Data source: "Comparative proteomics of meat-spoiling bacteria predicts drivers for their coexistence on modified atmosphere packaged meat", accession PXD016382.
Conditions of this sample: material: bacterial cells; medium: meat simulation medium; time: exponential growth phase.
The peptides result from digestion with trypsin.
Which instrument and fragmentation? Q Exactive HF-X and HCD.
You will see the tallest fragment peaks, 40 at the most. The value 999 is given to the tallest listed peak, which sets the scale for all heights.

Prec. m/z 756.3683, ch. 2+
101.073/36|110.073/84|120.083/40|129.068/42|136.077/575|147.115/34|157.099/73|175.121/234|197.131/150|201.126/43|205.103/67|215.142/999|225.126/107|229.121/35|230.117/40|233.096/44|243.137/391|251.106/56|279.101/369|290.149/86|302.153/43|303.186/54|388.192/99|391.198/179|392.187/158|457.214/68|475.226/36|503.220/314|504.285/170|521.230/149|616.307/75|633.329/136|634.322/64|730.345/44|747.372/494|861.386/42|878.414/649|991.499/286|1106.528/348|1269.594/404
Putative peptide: EIYDLMNELTDR
Confidence in the match: confident
Modified residues: none
Chemical formula: C64H102N16O24S
Precursor mass error: +16.3 ppm
Explained intensity: 89%
Observed mass: 1510.722 Da
Order not shown by the fragments: E1-I2
Ion assignments: 136.077 Y immonium, 175.121 y1+, 201.126 internal-DL-CO, 215.142 a2+, 225.126 b2-H2O+, 229.121 internal-DL, 243.137 b2+, 251.106 internal-YD-CO, 279.101 internal-YD, 290.149 y2+, 388.192 b3-H2O+, 391.198 y3+, 392.187 internal-IYD, 503.220 b4-H2O+, 504.285 y4+, 521.230 b4+, 616.307 b5-H2O+, 633.329 y5+, 634.322 b5+, 730.345 y6-NH3+, 747.372 y6+, 861.386 b7-H2O+, 878.414 y7+, 991.499 y8+, 1106.528 y9+, 1269.594 y10+